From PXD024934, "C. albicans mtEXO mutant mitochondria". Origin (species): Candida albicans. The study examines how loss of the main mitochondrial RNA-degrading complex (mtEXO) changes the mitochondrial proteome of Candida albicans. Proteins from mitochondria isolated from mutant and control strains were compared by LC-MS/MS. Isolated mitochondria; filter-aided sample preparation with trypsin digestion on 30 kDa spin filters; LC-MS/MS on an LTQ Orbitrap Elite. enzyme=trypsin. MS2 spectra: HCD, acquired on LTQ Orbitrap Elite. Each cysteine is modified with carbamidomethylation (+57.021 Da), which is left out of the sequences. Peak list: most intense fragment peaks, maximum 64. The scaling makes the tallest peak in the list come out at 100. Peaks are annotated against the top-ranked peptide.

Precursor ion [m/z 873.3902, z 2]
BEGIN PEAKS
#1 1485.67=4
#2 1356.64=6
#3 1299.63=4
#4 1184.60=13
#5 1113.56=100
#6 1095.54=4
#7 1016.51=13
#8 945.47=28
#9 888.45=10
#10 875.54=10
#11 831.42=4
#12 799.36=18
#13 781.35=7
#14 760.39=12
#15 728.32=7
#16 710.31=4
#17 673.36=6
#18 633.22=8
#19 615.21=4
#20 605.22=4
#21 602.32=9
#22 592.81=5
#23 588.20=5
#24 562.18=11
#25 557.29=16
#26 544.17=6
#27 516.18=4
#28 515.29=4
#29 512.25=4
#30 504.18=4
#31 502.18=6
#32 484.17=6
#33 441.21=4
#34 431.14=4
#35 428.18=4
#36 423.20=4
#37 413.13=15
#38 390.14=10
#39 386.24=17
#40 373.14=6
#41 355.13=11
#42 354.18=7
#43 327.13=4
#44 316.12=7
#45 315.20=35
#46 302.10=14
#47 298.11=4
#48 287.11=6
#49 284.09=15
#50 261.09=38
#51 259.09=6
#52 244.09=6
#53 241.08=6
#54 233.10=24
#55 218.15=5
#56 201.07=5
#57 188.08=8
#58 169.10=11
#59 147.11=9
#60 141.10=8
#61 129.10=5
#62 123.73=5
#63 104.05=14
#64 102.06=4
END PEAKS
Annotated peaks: 147.11: y1 | 218.15: y2 | 315.20: y3 | 386.24: y4 | 515.29: y5 | 602.32: y6 | 673.36: y7 | 760.39: y8 | 831.42: y9 | 888.45: y10 | 945.47: y11 | 1016.51: y12 | 1113.56: y13 | 1184.60: y14 | 592.81: y14++ | 1299.63: y15 | 1356.64: y16 | 261.09: b2 | 390.14: b3 | 562.18: b5 | 633.22: b6 | 129.10: y1-H2O | 1095.54: y13-H2O | 799.36: y18-NH3++ | 544.17: b5-H2O | 615.21: b6-H2O | 233.10: a2 | 605.22: a6 | 141.10: internal-AP-CO | 169.10: internal-AP | 241.08: internal-EE-H2O | 244.09: internal-GDA | 259.09: internal-EE | 284.09: internal-EGD-H2O | 298.11: internal-EEG-H2O | 302.10: internal-EGD | 316.12: internal-EEG | 354.18: internal-PAGGA | 373.14: internal-EGDA | 431.14: internal-EEGD | 441.21: internal-PAGGAS | 102.06: E immonium | 104.05: M immonium
Best match: MEEGDAPAGGASASEAPAK, confident, 99%
Formula: C70H112N20O30S
Intensity explained: 79%
Order taken from the database: M1-E2